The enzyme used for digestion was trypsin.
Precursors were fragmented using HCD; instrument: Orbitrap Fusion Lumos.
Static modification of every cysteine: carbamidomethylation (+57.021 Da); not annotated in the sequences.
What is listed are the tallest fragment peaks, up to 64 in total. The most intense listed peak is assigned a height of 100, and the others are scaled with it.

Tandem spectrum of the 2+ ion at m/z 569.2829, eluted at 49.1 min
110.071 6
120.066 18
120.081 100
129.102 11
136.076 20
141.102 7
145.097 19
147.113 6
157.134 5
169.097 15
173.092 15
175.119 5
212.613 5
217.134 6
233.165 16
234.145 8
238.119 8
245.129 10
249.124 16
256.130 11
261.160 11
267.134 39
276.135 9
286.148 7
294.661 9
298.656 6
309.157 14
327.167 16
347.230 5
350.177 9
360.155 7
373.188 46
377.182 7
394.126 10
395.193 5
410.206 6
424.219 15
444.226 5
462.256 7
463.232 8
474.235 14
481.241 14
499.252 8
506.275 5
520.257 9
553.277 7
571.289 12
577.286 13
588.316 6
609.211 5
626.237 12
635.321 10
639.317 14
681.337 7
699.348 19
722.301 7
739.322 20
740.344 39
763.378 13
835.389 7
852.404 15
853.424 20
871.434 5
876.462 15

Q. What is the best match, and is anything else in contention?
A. TAPASAPFQFT, high

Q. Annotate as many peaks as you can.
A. 120.066 is y1, 267.134 is y2, 395.193 is y3, 639.317 is y5, 173.092 is b2, 499.252 is b6, 871.434 is b9, 249.124 is y2-H2O, 377.182 is y3-H2O, 410.206 is b5-H2O, 481.241 is b6-H2O, 853.424 is b9-H2O, 145.097 is a2, 238.119 is int. PAS-H2O, 256.130 is int. PAS, 327.167 is int. APAS, 373.188 is int. PFQ, 424.219 is int. PASAP, 444.226 is int. APFQ, 520.257 is int. PFQF, 571.289 is int. PASAPF, 120.081 is imm F